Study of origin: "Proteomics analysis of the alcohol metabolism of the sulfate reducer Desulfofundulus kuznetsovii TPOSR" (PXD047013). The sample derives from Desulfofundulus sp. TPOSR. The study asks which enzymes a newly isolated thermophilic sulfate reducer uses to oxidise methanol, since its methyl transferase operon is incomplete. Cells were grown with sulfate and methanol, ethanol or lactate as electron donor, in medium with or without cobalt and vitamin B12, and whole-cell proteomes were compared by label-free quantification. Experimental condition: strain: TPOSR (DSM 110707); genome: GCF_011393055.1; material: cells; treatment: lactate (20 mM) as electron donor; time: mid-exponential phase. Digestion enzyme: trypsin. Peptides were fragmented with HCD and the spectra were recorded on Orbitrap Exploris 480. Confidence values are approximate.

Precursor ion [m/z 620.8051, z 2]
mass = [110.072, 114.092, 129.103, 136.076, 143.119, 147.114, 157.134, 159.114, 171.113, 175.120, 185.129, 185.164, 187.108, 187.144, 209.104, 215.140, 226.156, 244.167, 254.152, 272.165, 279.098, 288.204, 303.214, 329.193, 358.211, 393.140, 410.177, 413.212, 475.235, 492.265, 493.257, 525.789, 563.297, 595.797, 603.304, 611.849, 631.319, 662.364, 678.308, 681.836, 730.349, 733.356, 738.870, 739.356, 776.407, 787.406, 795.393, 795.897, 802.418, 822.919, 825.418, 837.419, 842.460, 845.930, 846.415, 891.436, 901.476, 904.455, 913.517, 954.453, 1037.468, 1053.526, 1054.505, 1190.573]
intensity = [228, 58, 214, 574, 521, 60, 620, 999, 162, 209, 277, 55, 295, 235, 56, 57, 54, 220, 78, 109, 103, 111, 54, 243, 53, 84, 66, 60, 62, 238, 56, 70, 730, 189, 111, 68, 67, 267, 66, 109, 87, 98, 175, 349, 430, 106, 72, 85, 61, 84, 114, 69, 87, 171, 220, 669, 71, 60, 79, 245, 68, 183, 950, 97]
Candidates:
1. SVYDNVAYGPR, probability 99%
PTMs: none
Explained intensity: 53%
Observed mass: 1239.596 Da
Termini: one end was not made by the enzyme
Identified fragments: [(136.076, "immonium Y"), (143.119, "int. VA-CO"), (159.114, "a2"), (171.113, "int. VA"), (175.120, "y1"), (187.108, "b2"), (279.098, "int. YD"), (329.193, "y3"), (393.140, "int. YDN"), (475.235, "y4-NH3"), (492.265, "y4"), (563.297, "y5"), (662.364, "y6"), (678.308, "b6"), (776.407, "y7"), (891.436, "y8"), (1037.468, "y9-NH3"), (1054.505, "y9")]